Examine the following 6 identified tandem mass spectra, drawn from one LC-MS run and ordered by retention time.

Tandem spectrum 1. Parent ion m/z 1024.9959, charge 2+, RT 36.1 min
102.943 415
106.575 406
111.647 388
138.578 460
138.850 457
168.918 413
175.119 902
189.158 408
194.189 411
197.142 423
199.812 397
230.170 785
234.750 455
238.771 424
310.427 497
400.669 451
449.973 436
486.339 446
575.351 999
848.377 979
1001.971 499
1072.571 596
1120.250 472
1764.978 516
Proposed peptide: [+229.1629]-SETEGDESPTPDSSLIR
Confidence: 90%
PTMs: a TMT 6/10/11-plex tag on the N-terminus
Theoretical neutral mass: 2047.9749 Da
Share of listed intensity explained: 34%
Bond coverage: 4 of 16
Fragment matches: 175.12 y1, 230.17 cleaved tag, 575.35 y5, 848.38 b6, 1072.57 y10

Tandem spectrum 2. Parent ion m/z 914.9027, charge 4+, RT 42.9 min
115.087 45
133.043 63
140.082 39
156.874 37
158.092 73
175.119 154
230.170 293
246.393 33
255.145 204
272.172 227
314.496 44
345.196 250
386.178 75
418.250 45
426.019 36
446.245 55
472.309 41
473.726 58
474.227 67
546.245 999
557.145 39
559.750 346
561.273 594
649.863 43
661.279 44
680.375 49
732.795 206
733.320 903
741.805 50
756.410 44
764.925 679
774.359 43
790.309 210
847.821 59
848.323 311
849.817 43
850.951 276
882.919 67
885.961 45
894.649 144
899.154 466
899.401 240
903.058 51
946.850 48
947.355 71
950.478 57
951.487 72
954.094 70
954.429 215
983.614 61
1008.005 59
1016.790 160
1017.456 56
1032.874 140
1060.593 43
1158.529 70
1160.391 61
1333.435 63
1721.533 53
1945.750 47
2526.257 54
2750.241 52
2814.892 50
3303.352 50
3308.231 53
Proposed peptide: [+229.1629]-DTDGDGRGDAC[+57.0215]DDDM[+15.9949]DGDGIK[+229.1629]NILDNC[+57.0215]PR
Confidence: 99%
PTMs: a TMT 6/10/11-plex tag on the N-terminus, carbamidomethylation on C11, oxidation on M15, a TMT 6/10/11-plex tag on K21 and carbamidomethylation on C27
Theoretical neutral mass: 3655.5827 Da
Share of listed intensity explained: 64%
Bond coverage: 16 of 28
Fragment matches: 133.04 imm(C(cam)), 158.09 y1-NH3, 175.12 y1, 230.17 cleaved tag, 255.15 y2-NH3, 272.17 y2, 345.20 b1, 386.18 GDGR internal, 418.25 a2, 446.25 b2, 472.31 K[+229.1629]N internal, 473.73 b7++, 474.23 b7++ iso1, 546.25 y4, 559.75 b9++, 561.27 b3, 661.28 y5, 732.80 b12++, 733.32 b5, 756.41 y11-NH3++, 764.93 y11++, 774.36 y6, 790.31 b13++, 847.82 b14++, 850.95 y13++

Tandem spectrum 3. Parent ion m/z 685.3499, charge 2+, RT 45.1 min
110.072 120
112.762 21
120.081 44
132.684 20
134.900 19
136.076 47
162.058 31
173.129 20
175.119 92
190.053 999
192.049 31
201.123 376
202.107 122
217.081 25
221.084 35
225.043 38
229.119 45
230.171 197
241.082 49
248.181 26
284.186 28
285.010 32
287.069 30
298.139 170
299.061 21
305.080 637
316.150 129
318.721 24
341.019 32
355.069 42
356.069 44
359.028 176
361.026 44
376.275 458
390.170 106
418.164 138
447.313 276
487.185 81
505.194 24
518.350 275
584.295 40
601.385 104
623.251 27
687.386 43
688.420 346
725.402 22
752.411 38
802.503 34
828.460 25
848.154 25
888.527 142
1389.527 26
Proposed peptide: [+42.0106]-M[+15.9949]DISLSM[+15.9949]AAK[+229.1629]
Confidence: 99%
PTMs: acetylation on the N-terminus, oxidation on M1, oxidation on M7 and a TMT 6/10/11-plex tag on K10
Theoretical neutral mass: 1368.6832 Da
Share of listed intensity explained: 76%
Bond coverage: 8 of 9
Fragment matches: 162.06 a1, 173.13 IS-CO internal, 190.05 b1, 201.12 IS internal, 229.12 DI internal, 230.17 cleaved tag, 241.08 b2-CH4SO, 287.07 b2-H2O, 298.14 DIS-H2O internal, 305.08 b2, 316.15 DIS internal, 376.28 y1, 390.17 a3, 418.16 b3, 447.31 y2, 487.19 b4-H2O, 505.19 b4, 518.35 y3, 601.39 y4-CH4SO, 688.42 y5-CH4SO, 752.41 y5

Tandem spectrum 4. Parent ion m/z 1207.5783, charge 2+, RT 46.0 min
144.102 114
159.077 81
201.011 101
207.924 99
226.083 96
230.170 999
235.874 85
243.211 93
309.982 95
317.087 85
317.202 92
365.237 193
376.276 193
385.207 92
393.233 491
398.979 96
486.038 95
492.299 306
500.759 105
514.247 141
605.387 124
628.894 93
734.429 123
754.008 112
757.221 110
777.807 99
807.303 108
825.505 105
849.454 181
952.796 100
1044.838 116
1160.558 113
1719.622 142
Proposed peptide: [+229.1629]-YVLEDGPDDDENSC[+57.0215]SLK[+229.1629]
Confidence: 90%
PTMs: a TMT 6/10/11-plex tag on the N-terminus, carbamidomethylation on C14 and a TMT 6/10/11-plex tag on K17
Theoretical neutral mass: 2413.1361 Da
Share of listed intensity explained: 50%
Bond coverage: 6 of 16
Fragment matches: 230.17 cleaved tag, 365.24 a1, 376.28 y1, 393.23 b1, 492.30 b2, 605.39 b3, 734.43 b4, 849.45 b5

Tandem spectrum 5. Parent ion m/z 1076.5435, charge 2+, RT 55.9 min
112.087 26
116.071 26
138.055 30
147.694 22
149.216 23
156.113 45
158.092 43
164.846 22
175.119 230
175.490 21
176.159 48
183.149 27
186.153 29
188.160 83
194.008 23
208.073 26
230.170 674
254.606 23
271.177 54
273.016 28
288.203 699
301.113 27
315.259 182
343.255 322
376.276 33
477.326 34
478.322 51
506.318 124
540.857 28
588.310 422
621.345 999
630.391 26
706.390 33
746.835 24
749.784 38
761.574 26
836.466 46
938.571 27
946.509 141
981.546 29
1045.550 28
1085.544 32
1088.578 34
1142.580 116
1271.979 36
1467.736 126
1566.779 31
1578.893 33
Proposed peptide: [+229.1629]-LYDPLDGM[+15.9949]VSIDGQDIR
Confidence: 90%
PTMs: a TMT 6/10/11-plex tag on the N-terminus and oxidation on M8
Theoretical neutral mass: 2151.0721 Da
Share of listed intensity explained: 81%
Bond coverage: 7 of 16
Fragment matches: 112.09 imm(R-NH3), 158.09 y1-NH3, 175.12 y1, 230.17 cleaved tag, 271.18 y2-NH3, 288.20 y2, 301.11 DGQ internal, 315.26 a1, 343.26 b1, 478.32 a2, 506.32 b2, 588.31 y5, 621.35 b3, 946.51 b6, 1142.58 y11-CH4SO, 1467.74 y14-CH4SO

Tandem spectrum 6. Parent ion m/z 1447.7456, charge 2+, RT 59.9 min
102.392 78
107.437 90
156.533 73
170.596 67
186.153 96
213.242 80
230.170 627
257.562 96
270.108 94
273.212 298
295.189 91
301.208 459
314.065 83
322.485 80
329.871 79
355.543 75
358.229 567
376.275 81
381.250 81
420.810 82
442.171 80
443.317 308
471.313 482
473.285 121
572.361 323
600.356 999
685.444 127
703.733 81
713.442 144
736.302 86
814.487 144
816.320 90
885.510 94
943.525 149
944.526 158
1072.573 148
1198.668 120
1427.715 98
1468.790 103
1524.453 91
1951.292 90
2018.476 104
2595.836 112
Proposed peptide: [+229.1629]-AGLEITEEPEEPGDLEALLGEAAVGR
Confidence: 90%
PTMs: a TMT 6/10/11-plex tag on the N-terminus
Theoretical neutral mass: 2893.4760 Da
Share of listed intensity explained: 73%
Bond coverage: 12 of 25
Fragment matches: 230.17 cleaved tag, 270.11 PGD internal, 273.21 a1, 301.21 b1, 358.23 b2, 443.32 a3, 471.31 b3, 473.29 y5, 572.36 a4, 600.36 b4, 685.44 a5, 713.44 b5, 814.49 b6, 885.51 y9, 943.53 b7, 944.53 b7 iso1, 1072.57 b8, 1198.67 y12, 1427.72 b11

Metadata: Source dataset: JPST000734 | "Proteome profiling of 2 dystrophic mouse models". The sample was prepared from Mus musculus. The enzyme used for digestion was trypsin. How were the spectra acquired? On Q Exactive, using HCD.